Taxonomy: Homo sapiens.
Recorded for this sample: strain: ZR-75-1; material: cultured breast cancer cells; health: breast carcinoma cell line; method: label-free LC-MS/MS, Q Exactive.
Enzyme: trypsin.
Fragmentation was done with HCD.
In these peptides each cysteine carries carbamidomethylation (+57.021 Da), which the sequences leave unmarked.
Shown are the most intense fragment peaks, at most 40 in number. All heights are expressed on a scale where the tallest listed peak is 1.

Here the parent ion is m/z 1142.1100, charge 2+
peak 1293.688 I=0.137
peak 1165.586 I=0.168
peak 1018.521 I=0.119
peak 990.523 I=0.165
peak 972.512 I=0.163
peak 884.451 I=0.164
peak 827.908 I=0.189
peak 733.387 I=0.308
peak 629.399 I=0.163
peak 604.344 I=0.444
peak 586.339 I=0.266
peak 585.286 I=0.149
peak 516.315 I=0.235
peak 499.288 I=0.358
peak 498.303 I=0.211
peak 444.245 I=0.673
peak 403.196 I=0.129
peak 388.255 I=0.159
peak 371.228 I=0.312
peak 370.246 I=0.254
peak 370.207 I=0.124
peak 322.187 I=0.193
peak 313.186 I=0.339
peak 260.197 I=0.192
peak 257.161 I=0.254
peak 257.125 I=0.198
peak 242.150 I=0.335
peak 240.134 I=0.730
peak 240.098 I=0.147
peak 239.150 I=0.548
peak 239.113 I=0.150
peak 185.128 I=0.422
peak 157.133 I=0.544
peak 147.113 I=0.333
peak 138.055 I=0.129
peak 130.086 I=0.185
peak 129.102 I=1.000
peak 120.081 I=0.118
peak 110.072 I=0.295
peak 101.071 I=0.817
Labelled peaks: 101.07 is Imm-Q, 120.08 is Imm-F, 129.10 is y1-18, 130.09 is y1-17, 147.11 is y1, 157.13 is a2, 185.13 is b2, 242.15 is int(LQ), 257.13 is int(QQ), 257.16 is int(QK), 260.20 is y2, 313.19 is b3, 370.21 is int(IQQ), 370.25 is y3-18, 371.23 is y3-17, 388.26 is y3, 498.30 is y4-18, 499.29 is y4-17, 516.32 is y4, 586.34 is b5-18, 604.34 is b5, 629.40 is y5, 733.39 is b6, 827.91 is b13(2+), 884.45 is b14(2+), 972.51 is b8-18, 990.52 is b8, 1018.52 is y8, 1165.59 is y9, 1293.69 is y10
Peptide: ALQKYEKEKFEEMIQQIK (0.99)
Calculated mass: 2282.1981 Da | Bonds covered: 12 of 17 | Organism: Homo sapiens | Measured neutral mass: 2282.205 Da | Order not shown by the fragments: A1-L2, K4-Y5, K7-E8, E11-M13